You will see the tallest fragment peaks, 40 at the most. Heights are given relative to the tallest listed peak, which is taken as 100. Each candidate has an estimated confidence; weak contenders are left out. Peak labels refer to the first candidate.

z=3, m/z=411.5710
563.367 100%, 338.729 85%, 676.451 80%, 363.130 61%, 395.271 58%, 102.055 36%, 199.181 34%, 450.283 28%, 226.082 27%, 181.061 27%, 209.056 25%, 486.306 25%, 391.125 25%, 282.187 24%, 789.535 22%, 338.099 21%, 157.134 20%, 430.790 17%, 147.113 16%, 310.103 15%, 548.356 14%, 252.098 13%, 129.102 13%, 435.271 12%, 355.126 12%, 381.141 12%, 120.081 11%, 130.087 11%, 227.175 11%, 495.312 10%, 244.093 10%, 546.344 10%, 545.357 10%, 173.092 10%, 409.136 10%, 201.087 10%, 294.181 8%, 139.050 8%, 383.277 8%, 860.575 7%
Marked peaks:
147.113: y1+ +K
294.181: y2+ +F
450.283: y3+ +R
563.367: y4+ +L
282.187: y4++
676.451: y5+ +L
338.729: y5++
789.535: y6+ +L
395.271: y6++
860.575: y7+ +A
430.790: y7++
495.312: y8++ +E
244.093: b2+ +EN
129.102: y1-H2O+
130.087: y1-NH3+
545.357: y4-H2O+
546.344: y4-NH3+
486.306: y8-H2O++
226.082: b2-H2O+
355.126: b3-H2O+
102.055: a1+
173.092: int. EA-CO
199.181: int. LL-CO
201.087: int. EA
227.175: int. LL
383.277: int. LLR
120.081: imm. F
Proposed peptide: ENEALLLRFK (99%)
Matched intensity: 73% | Bond coverage: 8 of 9 | Protein's organism: Homo sapiens

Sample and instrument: The sample was obtained from Homo sapiens. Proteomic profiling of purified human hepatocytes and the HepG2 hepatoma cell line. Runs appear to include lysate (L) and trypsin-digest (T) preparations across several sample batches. The sample was digested using trypsin. The experiment used HCD for fragmentation.